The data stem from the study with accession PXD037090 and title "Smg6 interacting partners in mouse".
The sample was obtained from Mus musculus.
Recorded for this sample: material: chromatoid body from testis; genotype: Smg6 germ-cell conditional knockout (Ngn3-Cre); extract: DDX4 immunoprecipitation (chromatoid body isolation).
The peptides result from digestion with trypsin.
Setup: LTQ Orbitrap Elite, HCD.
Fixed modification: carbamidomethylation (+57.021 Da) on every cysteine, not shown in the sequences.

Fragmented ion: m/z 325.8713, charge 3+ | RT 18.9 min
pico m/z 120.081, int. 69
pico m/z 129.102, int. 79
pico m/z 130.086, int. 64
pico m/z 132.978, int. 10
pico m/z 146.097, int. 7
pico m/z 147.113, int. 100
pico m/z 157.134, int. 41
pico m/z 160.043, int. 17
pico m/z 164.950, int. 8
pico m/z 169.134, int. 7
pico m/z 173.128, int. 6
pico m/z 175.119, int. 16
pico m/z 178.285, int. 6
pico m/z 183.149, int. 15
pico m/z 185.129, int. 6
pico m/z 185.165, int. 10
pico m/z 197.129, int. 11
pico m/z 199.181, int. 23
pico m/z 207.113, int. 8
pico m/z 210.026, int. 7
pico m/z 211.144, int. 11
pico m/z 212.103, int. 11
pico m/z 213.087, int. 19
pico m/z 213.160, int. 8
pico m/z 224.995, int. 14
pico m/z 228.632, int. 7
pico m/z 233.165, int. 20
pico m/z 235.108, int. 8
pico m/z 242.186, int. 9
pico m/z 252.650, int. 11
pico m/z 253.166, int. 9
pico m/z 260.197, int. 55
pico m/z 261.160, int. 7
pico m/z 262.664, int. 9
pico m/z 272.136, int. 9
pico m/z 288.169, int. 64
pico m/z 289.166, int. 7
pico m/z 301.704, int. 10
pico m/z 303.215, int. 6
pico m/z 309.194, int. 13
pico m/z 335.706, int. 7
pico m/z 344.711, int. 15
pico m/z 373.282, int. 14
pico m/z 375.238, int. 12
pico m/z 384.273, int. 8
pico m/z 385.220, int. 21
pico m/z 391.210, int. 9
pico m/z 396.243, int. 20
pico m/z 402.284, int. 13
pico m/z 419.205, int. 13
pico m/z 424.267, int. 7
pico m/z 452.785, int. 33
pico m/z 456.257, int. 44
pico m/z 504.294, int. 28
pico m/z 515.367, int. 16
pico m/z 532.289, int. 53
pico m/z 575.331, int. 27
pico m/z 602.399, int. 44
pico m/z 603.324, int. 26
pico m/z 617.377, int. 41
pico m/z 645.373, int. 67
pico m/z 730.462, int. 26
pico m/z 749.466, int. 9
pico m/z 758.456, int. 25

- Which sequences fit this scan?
  ALRDFLLK - secure, 99%

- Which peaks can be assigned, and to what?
  120.081: imm F, 129.102: y1-H2O, 130.086: y1-NH3, 147.113: y1, 157.134: a2, 185.129: b2, 228.632: b4^2, 242.186: y2-H2O, 260.197: y2, 373.282: y3, 385.220: internal LRD, 396.243: y6^2, 419.205: internal RDF, 452.785: y7^2, 456.257: b4, 532.289: internal LRDF, 575.331: a5, 603.324: b5

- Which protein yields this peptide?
  Carbonyl reductase [NADPH] 1 (Cbr1, P48758), residues 72 to 79; number of other genes with the same peptide: 1.

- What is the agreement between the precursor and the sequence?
  The calculated value is m/z 325.8710, and the resulting error is +0.8 ppm.